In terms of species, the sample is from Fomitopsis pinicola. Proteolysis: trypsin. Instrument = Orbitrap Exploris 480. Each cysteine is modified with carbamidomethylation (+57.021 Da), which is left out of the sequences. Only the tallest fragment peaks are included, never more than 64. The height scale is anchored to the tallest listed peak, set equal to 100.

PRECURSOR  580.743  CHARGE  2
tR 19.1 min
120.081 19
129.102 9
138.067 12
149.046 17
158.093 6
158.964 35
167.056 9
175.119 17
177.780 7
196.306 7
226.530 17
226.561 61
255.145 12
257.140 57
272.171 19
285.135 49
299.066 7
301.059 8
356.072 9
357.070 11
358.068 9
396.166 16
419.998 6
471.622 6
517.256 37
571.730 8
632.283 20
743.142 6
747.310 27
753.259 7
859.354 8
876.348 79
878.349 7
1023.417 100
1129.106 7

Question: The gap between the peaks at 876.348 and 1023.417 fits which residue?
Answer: Between the peaks lies a gap of 147.069, matching phenylalanine (F), for which the residue mass is 147.068.

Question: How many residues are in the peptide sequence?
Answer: 9 residues long.

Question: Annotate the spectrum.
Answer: {"y8": 1023.417, "y7": 876.348, "a2": 257.140, "b2": 285.135, "y4": 517.256, "y6": 747.310, "y5": 632.283, "y2": 272.171, "immonium F": 120.081, "y1": 175.119, "b3-18": 396.166, "y2-17": 255.145, "y1-17": 158.093}

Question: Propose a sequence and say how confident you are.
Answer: HFEDDMNPR (firm)

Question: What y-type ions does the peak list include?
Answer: y1, y2, y4, y5, y6, y7 and y8.

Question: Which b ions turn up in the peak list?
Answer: b2.

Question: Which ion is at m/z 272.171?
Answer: m/z 272.171 is due to y2, that is, the last 2 residues (PR), charge 1+.

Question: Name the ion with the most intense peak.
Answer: The signal at m/z 1023.417 corresponds to y8, namely the last 8 residues (FEDDMNPR), charge 1+.